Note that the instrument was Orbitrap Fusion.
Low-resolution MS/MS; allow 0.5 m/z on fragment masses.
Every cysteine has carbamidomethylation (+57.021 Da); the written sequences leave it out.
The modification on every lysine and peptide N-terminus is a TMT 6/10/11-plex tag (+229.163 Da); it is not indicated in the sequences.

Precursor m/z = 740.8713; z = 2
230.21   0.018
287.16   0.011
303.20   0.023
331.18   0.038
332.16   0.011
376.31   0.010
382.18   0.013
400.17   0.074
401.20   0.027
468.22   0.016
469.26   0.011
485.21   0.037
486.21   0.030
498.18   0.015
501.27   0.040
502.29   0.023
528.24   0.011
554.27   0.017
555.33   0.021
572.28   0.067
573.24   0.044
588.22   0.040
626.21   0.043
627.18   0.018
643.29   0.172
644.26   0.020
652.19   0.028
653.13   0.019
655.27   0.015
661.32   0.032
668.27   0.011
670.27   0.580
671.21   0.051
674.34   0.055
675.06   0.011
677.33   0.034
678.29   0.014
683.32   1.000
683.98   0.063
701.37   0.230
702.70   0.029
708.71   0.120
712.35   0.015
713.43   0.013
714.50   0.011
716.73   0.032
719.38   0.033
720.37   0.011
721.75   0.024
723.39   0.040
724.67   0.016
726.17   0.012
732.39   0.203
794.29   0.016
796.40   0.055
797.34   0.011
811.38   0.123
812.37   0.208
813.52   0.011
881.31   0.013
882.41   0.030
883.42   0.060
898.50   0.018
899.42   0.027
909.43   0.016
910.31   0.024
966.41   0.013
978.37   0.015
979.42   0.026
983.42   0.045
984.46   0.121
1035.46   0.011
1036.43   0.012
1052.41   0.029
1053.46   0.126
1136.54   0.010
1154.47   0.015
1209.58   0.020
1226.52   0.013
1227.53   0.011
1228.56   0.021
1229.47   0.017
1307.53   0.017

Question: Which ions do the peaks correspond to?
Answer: {"303.20": "a1", "331.18": "b1", "400.17": "b2-H3PO4", "401.20": "b2-H3PO4+i", "485.21": "y4", "501.27": "b3-H3PO4", "555.33": "y5-NH3", "626.21": "y6-NH3", "627.18": "y6-NH3+i", "643.29": "y6", "644.26": "y6+i", "652.19": "b4-H2O", "670.27": "b4", "671.21": "b4+i", "811.38": "y8 or b7-H3PO4", "882.41": "y9", "898.50": "b8-H3PO4", "979.42": "b8-NH3", "983.42": "y10", "1052.41": "y11-H3PO4"}

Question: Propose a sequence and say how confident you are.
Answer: TS(ph)TAPAASPNVR
Confidence: secure

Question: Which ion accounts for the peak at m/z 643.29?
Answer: The peak at m/z 643.29 belongs to y6, i.e. the last 6 residues (ASPNVR), charge 1+.

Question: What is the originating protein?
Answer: Pyruvate carboxylase, mitochondrial (PC, P11498), residues 19 to 30.

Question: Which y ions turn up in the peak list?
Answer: y4, y6, y9 and y10.

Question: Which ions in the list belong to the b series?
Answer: b1 and b4.